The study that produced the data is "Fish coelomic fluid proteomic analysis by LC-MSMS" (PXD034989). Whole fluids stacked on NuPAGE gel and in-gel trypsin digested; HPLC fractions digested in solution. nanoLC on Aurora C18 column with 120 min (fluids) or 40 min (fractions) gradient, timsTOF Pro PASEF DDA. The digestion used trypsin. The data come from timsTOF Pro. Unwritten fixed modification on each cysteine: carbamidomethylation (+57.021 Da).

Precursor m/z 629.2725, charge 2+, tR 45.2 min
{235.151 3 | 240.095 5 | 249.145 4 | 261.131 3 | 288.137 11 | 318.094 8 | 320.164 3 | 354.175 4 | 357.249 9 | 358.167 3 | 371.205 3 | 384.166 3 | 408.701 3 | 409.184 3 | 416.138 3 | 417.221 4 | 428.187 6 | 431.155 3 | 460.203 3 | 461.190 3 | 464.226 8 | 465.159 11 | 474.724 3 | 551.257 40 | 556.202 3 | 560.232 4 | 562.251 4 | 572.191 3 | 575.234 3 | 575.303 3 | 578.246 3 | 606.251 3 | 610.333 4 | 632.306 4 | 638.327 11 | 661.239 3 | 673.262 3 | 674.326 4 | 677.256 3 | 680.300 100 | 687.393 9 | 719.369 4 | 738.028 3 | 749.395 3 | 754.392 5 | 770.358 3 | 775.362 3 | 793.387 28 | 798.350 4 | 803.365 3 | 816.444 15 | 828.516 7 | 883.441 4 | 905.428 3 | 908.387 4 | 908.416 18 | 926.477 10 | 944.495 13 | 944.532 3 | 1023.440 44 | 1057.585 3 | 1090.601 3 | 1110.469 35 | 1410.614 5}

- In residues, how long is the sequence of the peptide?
  A total of 11 residues.

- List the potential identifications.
  FSDDIESMTGR
Estimated confidence: 0.99

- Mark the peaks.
  680.300 [y6], 1023.440 [y9], 551.257 [y5], 1110.469 [y10], 793.387 [y7], 908.416 [y8], 465.159 [b4], 318.094 [int. SDD], 464.226 [y4], 560.232 [b5-H2O], 775.362 [y7-H2O], 578.246 [b5]